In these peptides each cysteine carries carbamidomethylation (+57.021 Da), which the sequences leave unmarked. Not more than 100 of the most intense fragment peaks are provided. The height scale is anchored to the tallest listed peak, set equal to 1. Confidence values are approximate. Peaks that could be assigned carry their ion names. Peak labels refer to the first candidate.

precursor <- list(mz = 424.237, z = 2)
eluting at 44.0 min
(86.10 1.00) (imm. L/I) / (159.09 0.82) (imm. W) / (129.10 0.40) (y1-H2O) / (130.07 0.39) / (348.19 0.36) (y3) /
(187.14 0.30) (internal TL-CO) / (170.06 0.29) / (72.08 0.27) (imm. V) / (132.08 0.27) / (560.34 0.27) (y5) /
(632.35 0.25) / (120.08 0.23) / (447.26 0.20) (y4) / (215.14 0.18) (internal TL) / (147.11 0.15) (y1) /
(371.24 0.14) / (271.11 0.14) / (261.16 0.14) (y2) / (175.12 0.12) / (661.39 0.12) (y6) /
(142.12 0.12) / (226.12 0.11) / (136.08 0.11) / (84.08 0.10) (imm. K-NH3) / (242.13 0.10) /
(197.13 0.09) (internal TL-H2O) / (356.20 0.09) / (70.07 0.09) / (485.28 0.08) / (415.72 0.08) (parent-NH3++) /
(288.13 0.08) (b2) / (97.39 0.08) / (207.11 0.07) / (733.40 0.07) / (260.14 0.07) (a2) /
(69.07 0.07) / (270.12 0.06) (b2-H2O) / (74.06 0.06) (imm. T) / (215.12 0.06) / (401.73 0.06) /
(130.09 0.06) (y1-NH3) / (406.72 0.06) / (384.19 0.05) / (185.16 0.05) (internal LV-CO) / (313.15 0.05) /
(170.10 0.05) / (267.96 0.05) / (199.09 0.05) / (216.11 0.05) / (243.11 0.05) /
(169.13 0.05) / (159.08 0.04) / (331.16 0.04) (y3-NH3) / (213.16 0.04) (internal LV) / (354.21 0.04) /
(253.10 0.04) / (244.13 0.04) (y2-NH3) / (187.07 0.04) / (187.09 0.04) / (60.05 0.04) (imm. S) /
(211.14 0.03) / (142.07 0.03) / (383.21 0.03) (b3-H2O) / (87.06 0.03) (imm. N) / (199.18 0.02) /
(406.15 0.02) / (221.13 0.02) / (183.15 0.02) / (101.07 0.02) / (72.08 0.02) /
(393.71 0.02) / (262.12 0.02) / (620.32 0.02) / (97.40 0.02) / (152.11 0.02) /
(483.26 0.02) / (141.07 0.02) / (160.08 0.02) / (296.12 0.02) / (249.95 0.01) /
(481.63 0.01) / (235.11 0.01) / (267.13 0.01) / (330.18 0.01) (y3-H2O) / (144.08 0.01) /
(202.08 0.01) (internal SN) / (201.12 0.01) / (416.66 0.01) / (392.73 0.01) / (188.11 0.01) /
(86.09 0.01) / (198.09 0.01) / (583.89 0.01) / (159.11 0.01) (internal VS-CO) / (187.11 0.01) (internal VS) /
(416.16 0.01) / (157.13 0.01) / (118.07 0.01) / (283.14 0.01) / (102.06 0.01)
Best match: WTLVSNK (firm)
Mods: none | Residues whose order the peaks leave open: none

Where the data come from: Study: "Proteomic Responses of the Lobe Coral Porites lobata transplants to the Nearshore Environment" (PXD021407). The sample originates from Porites lobata. Sample details: material: coral fragment; extract: host S9 post-mitochondrial protein fraction, tryptic digest. Digestion of the proteins employed trypsin. Instrument and fragmentation method: Q Exactive, HCD.